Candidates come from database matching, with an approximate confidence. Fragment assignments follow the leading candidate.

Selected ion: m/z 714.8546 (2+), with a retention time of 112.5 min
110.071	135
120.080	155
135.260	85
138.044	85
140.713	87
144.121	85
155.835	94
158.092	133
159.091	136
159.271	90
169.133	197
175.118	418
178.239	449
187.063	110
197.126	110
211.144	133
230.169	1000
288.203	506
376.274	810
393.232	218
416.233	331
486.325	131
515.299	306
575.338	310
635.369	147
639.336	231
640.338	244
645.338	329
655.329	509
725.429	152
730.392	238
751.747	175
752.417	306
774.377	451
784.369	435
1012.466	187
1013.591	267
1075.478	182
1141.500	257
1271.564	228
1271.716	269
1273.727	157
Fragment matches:
ion	m/z
imm F	120.080
y1-17	158.092
y1	175.118
whole tag	230.169
y2	288.203
b1	393.232
y5	645.338
b3	655.329
y6	774.377
b4	784.369
b6	1012.466
b7	1141.500
Top candidate: (tmt)-YFDEPMELR
Confidence in the match: 99%
Modifications: a TMT 6/10/11-plex tag on the N-terminus | Formula: C62[13C]4H98N13[15N]O19S | Theoretical neutral mass: 1427.6958 Da | Precursor error: -0.8 ppm | Bonds covered: 6 of 8 | Taxon: Felis catus | Order taken from the database: F2-D3, P5-M6

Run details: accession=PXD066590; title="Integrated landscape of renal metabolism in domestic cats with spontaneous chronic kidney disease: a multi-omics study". The biological material was derived from Felis catus. Recorded for this sample: material: kidney cortex. Proteins were cut into peptides with trypsin. Measured on Orbitrap Fusion Lumos.